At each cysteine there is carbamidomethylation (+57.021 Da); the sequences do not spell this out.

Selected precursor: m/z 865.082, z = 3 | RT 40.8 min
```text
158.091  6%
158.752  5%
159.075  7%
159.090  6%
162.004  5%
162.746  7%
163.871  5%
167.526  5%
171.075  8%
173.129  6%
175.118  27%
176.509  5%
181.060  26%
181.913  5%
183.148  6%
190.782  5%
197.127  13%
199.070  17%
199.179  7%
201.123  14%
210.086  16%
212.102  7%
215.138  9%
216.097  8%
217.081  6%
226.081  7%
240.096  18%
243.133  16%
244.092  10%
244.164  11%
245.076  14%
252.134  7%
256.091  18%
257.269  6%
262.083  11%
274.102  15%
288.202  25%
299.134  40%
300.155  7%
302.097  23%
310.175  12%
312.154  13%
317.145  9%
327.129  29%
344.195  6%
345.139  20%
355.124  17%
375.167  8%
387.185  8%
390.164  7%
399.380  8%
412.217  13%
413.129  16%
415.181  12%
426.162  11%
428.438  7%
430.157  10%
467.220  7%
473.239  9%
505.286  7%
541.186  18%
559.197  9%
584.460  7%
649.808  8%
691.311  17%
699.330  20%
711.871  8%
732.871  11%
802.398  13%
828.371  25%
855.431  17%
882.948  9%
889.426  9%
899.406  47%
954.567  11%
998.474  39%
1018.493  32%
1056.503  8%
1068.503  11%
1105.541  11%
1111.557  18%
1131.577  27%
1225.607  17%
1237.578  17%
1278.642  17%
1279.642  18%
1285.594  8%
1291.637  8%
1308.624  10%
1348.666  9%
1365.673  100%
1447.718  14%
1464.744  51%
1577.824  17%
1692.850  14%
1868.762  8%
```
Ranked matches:
1. ESGAIEQDADIVSFIYRPEYYK - 99%
Chemical formula: C118H173N27O39
Monoisotopic mass: 2592.2384 Da
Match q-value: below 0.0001
Protein: Replicative DNA helicase (Fjoh_0041, A5FNY6)
Location: 400-421
Protein's organism: Flavobacterium johnsoniae
Order not fixed by the main ion series: E1-S2, E6-A9, P18-E19, Y21-K22
Interpreted peaks: {"199.07": "b2-H2O", "216.10": "SGA internal", "217.08": "b2", "256.09": "b3-H2O", "274.10": "b3", "300.16": "ADI internal", "302.10": "DAD internal", "310.18": "y2", "317.15": "a4", "327.13": "b4-H2O", "345.14": "b4", "390.16": "PEY internal", "415.18": "DADI internal", "430.16": "QDAD internal", "473.24": "y3", "699.33": "y5", "732.87": "y11^2+", "855.43": "y6", "1018.49": "y7", "1068.50": "y17^2+", "1131.58": "y8", "1278.64": "y9", "1279.64": "y9 13C", "1365.67": "y10", "1447.72": "y11-NH3", "1464.74": "y11", "1577.82": "y12", "1692.85": "y13"}

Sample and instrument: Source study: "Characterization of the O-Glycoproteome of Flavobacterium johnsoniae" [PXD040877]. The sample was sourced from Flavobacterium johnsoniae UW101. Conditions of this sample: strain: UW101; material: soluble fraction; extract: SDS-PAGE gel bands, trypsin digest. Proteins were proteolysed with trypsin. Instrument for these spectra: Orbitrap Fusion Lumos.